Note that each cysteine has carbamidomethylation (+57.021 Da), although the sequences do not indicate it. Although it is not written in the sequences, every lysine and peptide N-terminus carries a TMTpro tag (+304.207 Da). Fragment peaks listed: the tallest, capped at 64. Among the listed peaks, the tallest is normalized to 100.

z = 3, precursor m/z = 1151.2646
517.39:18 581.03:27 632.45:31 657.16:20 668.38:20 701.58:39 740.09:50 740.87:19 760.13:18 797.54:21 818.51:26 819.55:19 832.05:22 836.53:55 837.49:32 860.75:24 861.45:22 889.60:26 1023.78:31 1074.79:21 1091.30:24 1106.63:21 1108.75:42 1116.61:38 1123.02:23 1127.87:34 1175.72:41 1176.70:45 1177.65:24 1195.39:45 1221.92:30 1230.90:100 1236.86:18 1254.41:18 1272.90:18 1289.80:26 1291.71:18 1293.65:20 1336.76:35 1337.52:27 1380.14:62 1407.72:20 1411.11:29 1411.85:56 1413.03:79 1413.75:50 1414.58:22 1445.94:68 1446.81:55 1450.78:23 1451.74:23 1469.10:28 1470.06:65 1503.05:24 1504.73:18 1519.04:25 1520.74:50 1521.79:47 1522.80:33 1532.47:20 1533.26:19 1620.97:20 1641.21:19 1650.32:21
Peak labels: b2 = 517.39; b3 = 632.45; b5 = 818.51; y23+++ = 836.53; b15++ = 860.75; b6 = 889.60; b8 = 1106.63; y10 = 1175.72; y11 = 1289.80; b11 = 1407.72; y27++ = 1411.11; b25-H2O++ = 1413.03; a12 = 1450.78; y13 = 1520.74; y13 13C = 1521.79
Possible peptides:
  LVN[Deamidated]SVAGCADDALAGLVACNPNLQLLQGHR [high, 85%]
Mods: deamidation on N3
Calculated monoisotopic mass: 3450.7672 Da
Precursor mass error: +1.4 ppm
Matched intensity: 25%
Bonds covered: 11 of 29
From protein: Triokinase/FMN cyclase (TKFC, Q3LXA3)
Protein's organism: Homo sapiens
Observed mass: 3450.772 Da
Residues the ladder does not order: L1-V2, S4-V5, A9-D11, A12-G15, L16-V17, A18-C19, P21-R30

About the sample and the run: The specimen is from Homo sapiens. Experimental condition: material: retina (macular punch inferior to fovea); mixed in multiplex: post-mortem interval 12 h and 18 h, 7 donors; fraction: high pH fraction 29% acetonitrile. Cleavage enzyme: trypsin. For these measurements the instrument was Orbitrap Eclipse and fragmentation was done by CID. The fragment scans are low resolution (about ±0.5 m/z).